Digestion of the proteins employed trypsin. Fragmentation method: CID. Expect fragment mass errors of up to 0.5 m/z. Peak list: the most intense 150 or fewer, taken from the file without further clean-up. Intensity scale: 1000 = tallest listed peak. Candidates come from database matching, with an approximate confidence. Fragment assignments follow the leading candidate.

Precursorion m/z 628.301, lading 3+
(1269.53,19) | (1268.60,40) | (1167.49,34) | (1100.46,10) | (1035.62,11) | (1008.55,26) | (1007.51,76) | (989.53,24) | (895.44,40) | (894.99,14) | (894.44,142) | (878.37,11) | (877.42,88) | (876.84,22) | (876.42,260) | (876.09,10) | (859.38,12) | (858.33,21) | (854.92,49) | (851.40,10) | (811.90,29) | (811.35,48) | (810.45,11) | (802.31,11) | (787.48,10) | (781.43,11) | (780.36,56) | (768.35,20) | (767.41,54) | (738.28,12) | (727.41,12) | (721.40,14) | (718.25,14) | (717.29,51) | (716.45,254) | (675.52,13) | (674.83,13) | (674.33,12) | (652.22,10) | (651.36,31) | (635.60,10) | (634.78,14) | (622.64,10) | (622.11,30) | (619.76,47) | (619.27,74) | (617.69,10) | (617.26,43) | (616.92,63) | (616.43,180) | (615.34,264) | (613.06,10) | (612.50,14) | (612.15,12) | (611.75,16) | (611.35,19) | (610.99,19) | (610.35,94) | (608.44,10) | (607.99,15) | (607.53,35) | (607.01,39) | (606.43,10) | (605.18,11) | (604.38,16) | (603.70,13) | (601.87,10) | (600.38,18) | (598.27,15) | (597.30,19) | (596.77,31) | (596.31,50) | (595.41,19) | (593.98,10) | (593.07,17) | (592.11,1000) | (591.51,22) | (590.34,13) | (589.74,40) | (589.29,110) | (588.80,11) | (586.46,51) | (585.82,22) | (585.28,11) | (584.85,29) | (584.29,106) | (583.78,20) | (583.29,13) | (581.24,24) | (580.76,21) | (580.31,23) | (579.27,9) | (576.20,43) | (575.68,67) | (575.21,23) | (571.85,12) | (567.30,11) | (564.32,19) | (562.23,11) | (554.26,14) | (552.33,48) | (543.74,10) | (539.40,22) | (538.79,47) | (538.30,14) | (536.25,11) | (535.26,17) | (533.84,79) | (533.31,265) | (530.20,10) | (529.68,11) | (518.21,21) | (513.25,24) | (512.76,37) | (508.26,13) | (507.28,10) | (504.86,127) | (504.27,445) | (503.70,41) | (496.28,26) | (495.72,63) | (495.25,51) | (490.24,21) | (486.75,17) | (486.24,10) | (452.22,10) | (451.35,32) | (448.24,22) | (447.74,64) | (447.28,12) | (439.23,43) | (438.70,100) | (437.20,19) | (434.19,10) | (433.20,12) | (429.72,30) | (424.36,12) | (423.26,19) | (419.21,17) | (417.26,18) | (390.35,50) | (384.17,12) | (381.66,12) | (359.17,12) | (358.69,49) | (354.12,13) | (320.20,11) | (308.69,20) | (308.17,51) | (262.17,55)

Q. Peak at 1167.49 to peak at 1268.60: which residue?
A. For a gap of 101.11, the match is threonine (T), with residue mass 101.05.

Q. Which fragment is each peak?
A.
* 262.17 = y2
* 390.35 = y3
* 518.21 = y4
* 615.34 = y5
* 716.45 = y6
* 876.42 = y7
* 438.70 = y7(2+)
* 552.33 = y9(2+)
* 616.92 = y10(2+)
* 651.36 = b4
* 780.36 = b5
* 894.44 = b6
* 1007.51 = b7
* 504.27 = b7(2+)
* 1167.49 = b8
* 584.29 = b8(2+)
* 1268.60 = b9
* 811.35 = b12(2+)
* 854.92 = b13(2+)
* 652.22 = b4 isotope
* 717.29 = y6 isotope
* 781.43 = b5 isotope
* 1008.55 = b7 isotope
* 1269.53 = b9 isotope

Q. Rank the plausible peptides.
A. [TMTpro]-SDGSENLC[Carbamidomethyl]TPQQSR
Confidence in the match: 99%
Could also be: n/a

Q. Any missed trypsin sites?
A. There are none.

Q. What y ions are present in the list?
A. y2, y3, y4, y5, y6, y7, y9 and y10.

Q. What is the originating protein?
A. Pericentriolar material 1 protein (PCM1, Q15154), residues 869 to 882.

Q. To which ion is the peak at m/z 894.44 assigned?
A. The ion b6 accounts for m/z 894.44: the first 6 residues (SDGSEN), charge 1+.